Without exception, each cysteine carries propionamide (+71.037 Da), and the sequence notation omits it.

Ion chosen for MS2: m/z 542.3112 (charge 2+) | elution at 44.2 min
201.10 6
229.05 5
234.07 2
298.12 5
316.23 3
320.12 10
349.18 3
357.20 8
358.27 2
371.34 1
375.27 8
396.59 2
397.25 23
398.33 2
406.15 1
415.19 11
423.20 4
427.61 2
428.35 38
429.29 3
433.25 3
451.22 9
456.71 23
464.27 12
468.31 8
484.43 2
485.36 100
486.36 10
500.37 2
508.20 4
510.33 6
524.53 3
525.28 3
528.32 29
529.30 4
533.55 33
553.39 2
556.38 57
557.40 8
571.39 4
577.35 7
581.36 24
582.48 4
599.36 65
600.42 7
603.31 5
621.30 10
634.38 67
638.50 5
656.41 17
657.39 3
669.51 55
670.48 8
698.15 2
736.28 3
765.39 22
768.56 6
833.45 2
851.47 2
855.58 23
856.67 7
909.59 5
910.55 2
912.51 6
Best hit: DISVLAGPGVR
Estimated confidence: confident, 99%
Monoisotopic mass: 1082.6084 Da
Cleavages seen: 7 of 10
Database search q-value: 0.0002
Precursor neutral mass: 1082.608 Da
Order not fixed by the main ion series: D1-I2, P8-V10
Fragment ions: 485.36 y5; 599.36 b6; 556.38 y6; 669.51 y7; 428.35 y4; 533.55 precursor-H2O²⁺; 528.32 b5; 581.36 b6-H2O; 855.58 y9; 397.25 b4-H2O; 656.41 b7; 415.19 b4; 486.36 y5 iso1; 468.31 y5-NH3; 670.48 y7 iso1; 557.40 y6 iso1; 600.42 b6 iso1; 856.67 y9 iso1; 768.56 y8; 510.33 b5-H2O; 201.10 a2; 298.12 b3-H2O; 909.59 b10; 229.05 b2; 638.50 b7-H2O; 529.30 b5 iso1; 571.39 a6; 582.48 b6-H2O iso1; 316.23 b3; 657.39 b7 iso1; 429.29 y4 iso1; 500.37 a5; 398.33 b4-H2O iso1; 910.55 b10 iso1

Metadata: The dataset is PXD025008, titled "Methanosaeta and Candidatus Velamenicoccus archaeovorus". Recorded for this sample: run type: fraction series; organism: Methanosaeta and Candidatus Velamenicoccus archaeovorus (enrichment culture); material: cells; medium: methanogenic medium with limonene as carbon source; extract: 10 000 S pellet (10kS cells); fraction: gel slice 04. Proteins were subjected to digestion with trypsin. Fragmentation: CID; instrument: LTQ Orbitrap Velos. Fragments were measured at unit resolution, so match them within 0.5 m/z.